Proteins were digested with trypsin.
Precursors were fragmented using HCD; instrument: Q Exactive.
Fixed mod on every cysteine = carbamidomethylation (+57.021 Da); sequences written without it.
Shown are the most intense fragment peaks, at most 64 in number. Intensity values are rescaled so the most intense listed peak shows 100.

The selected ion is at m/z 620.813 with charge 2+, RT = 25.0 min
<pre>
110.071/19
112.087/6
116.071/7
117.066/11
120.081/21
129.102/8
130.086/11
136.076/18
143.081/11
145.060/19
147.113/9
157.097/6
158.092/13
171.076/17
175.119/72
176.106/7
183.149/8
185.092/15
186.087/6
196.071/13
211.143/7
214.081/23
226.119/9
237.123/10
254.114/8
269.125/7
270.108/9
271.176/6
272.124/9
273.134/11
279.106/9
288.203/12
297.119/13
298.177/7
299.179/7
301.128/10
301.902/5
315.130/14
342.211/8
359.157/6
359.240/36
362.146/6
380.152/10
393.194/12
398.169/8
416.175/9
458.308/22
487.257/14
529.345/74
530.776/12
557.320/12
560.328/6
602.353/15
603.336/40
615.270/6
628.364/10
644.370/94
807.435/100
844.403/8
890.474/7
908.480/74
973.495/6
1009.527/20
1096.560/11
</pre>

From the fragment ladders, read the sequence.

The uncharged mass of the precursor at m/z 620.813 (2+) is 1239.611 Da.

We read the y series from the C-terminus, starting from water plus a proton (19.018):
y1 175.119: +156.101 = R
y2 288.203: +113.084 = L/I
y3 359.240: +71.037 = A
y4 458.308: +99.068 = V
y5 529.345: +71.037 = A
y6 644.370: +115.025 = D
y7 807.435: +163.065 = Y
y8 908.480: +101.045 = T
y9 1009.527: +101.047 = T
y10 1096.560: +87.033 = S
Last y -> MH+ (whole peptide): 144.06 = a gap (could be G + S, in either order)

That gives [144.06]STTYDAVALR; these steps do not settle the rest. L stands for leucine or isoleucine, which have the same mass.

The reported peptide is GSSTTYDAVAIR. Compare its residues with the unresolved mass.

144.06 = GS (calculated 144.053)
The whole peptide comes to 1239.610 Da, against 1239.611 measured.

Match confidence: 99%
Matched peaks:
R-NH3 immonium 112.087
a2 117.066
Y immonium 136.076
b2 145.060
y1-NH3 158.092
y1 175.119
b3-H2O 214.081
y2-NH3 271.176
y2 288.203
b4-H2O 315.130
y3-NH3 342.211
y3 359.240
b5-H2O 416.175
y4 458.308
y5 529.345
y6 644.370
y7 807.435
y8-H2O 890.474
y8 908.480
y9 1009.527
y10 1096.560